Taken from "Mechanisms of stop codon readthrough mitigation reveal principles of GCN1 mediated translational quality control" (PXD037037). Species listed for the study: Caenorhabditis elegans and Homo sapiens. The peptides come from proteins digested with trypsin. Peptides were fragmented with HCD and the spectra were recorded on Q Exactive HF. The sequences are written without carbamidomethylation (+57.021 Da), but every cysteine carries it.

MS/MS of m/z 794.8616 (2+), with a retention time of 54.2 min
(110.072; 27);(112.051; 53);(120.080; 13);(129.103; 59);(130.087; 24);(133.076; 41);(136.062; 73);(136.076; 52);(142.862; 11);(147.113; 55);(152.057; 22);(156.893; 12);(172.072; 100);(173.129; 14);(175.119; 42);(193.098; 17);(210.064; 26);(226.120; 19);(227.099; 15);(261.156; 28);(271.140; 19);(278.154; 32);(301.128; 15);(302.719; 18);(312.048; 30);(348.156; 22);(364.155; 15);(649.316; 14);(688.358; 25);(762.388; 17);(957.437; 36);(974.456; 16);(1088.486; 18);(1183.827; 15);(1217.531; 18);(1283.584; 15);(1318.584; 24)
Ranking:
- GNVTEMGNHEELMK (0.99)
Modified residues: none; Calculated mass: 1587.7021 Da; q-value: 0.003; Protein match: HAlF transporter (PGP related) (haf-7, Q9U275); Taxon: Caenorhabditis elegans; Residues whose order the peaks leave open: G1-N2, G7-H9, E10-L12
Assigned peaks: 147.11 [y1] | 278.15 [y2] | 649.32 [y5] | 957.44 [y8] | 1088.49 [y9] | 1217.53 [y10] | 1318.58 [y11] | 172.07 [b2] | 271.14 [b3] | 129.10 [y1-18] | 130.09 [y1-17] | 110.07 [imm. H]